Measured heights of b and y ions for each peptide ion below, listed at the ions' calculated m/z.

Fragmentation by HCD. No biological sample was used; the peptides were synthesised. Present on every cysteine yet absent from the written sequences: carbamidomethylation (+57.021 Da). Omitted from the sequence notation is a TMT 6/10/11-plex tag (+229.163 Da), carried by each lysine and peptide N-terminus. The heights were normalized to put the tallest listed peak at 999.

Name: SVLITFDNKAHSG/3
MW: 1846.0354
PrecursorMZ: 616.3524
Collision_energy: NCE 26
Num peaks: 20
163.071 20 y2+
300.130 470 y3+
317.202 20 b1+
364.716 39 y5++
371.167 216 y4+
416.271 59 b2+
421.738 549 y6++
479.251 98 y7++
529.355 157 b3+
552.785 98 y8++
603.309 137 y9++
642.439 235 b4+
728.425 39 y5+
738.945 510 b9++
743.486 137 b5+
774.464 999 b10++
842.468 39 y6+
842.993 39 b11++
957.495 39 y7+
1005.582 137 b7+

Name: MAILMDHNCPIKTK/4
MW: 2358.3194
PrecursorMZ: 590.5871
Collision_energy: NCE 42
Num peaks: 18
361.211 280 b1+
376.276 749 y1+
417.794 190 y3++
432.248 779 b2+
474.336 120 y4++
477.323 310 y2+
521.275 150 b7++
522.863 799 y5++
545.332 999 b3+
578.296 120 b8++
602.878 310 y6++
658.416 559 b4+
659.899 200 y7++
728.429 90 y8++
789.456 120 b5+
834.581 80 y3+
904.483 460 b6+
1044.718 70 y5+

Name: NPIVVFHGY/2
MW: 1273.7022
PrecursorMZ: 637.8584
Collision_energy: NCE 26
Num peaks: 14
239.103 10 y2+
344.213 100 b1+
376.162 340 y3+
518.811 509 b7++
523.230 140 y4+
547.321 490 b8++
554.350 90 b3+
622.298 60 y5+
653.418 320 b4+
721.367 20 y6+
752.487 589 b5+
899.555 999 b6+
931.504 80 y8+
1036.614 20 b7+

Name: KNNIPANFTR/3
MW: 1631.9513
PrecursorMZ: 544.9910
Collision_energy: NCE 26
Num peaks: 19
175.119 220 y1+
276.167 20 y2+
294.218 60 b1++
351.239 50 b2++
353.188 70 y6++
408.261 370 b3++
464.803 999 b4++
513.329 20 b5++
537.278 40 y4+
548.848 80 b6++
605.869 240 b7++
608.315 30 y5+
679.403 190 b8++
705.368 779 y6+
729.927 190 b9++
815.514 20 b3+
818.452 40 y7+
928.598 40 b4+
1046.538 30 y9+

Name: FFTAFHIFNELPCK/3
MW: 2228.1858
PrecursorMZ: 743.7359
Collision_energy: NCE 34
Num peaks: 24
317.183 100 y3++
373.725 20 y4++
376.276 90 y1+
377.239 10 b1+
490.763 929 b6++
524.307 10 b2+
536.306 60 y2+
547.305 340 b7++
620.839 130 b8++
625.355 20 b3+
633.359 999 y3+
677.861 190 b9++
693.874 10 y9++
696.392 110 b4+
742.382 549 b10++
746.443 160 y4+
798.924 140 b11++
843.460 360 b5+
875.486 60 y5+
980.519 70 b6+
989.529 80 y6+
1093.603 20 b7+
1136.597 100 y7+
1249.681 20 y8+

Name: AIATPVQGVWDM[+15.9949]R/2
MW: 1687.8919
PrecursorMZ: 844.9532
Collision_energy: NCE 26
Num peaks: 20
175.119 120 y1+
301.207 440 b1+
322.154 999 y2+
414.291 539 b2+
437.181 30 y3+
485.328 470 b3+
586.376 839 b4+
779.350 60 y6+
782.497 140 b6+
910.556 130 b7+
967.577 60 b8+
1006.477 30 y8+
1066.646 170 b9+
1103.530 420 y9+
1204.578 150 y10+
1252.725 50 b10+
1275.615 220 y11+
1367.752 769 b11+
1388.699 140 y12+
1514.787 40 b12+

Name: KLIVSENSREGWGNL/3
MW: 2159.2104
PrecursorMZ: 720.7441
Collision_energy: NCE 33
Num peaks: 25
132.102 40 y1+
246.145 50 y2+
294.218 270 b1++
303.166 20 y3+
350.760 619 b2++
407.302 999 b3++
456.836 480 b4++
500.352 170 b5++
564.873 180 b6++
587.428 80 b1+
621.895 110 b7++
665.411 50 b8++
743.461 50 b9++
813.596 50 b3+
831.411 30 y7+
836.493 40 b11++
918.443 40 y8+
929.533 60 b12++
958.044 70 b13++
1032.486 90 y9+
1161.528 50 y10+
1248.560 180 y11+
1347.629 160 y12+
1460.713 30 y13+
1573.797 20 y14+

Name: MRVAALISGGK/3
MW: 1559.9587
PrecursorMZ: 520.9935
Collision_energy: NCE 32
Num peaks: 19
245.663 30 y3++
259.160 40 b2++
289.179 70 y4++
344.212 40 b4++
376.276 90 y1+
379.731 100 b5++
433.297 170 y2+
436.273 470 b6++
490.319 450 y3+
492.815 509 b7++
522.834 40 y9++
536.331 280 b8++
564.842 60 b9++
577.351 999 y4+
690.435 180 y5+
758.454 90 b5+
803.519 40 y6+
871.539 280 b6+
984.623 90 b7+